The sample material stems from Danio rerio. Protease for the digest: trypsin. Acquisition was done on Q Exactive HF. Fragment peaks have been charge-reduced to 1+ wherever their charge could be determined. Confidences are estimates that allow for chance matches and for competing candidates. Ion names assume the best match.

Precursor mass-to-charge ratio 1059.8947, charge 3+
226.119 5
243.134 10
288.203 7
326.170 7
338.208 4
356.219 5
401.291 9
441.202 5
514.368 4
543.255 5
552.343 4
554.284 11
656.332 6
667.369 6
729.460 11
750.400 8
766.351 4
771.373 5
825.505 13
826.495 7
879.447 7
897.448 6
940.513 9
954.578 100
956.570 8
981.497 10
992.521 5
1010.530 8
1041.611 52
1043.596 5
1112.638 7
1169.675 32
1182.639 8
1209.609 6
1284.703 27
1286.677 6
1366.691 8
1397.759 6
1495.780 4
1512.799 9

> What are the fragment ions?
y2 288.203; y3 401.291; y4 514.368; y6 729.460; y8 954.578; y9 1041.611; y10 1112.638; y11 1169.675; y12 1284.703; y13 1397.759; y14 1512.799; b2 243.134; b3 356.219; b8 897.448; b9 1010.530; b12 1366.691; y14-NH3 1495.780; b3-H2O 338.208; b5-H2O 554.284; b7-H2O 766.351; b8-H2O 879.447; b9-H2O 992.521; int(PQ) 226.119; int(PDL) 326.170; int(LDQW) 543.255; int(PDLLL) 552.343; int(PDLLLD) 667.369

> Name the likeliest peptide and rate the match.
1. ELLSEPDLLLDQWLDLDGASPQSQILLR, probability 99%

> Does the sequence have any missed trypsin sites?
No missed sites.

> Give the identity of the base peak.
The peak at m/z 954.578 is y8: the last 8 residues (PQSQILLR), charge 1+.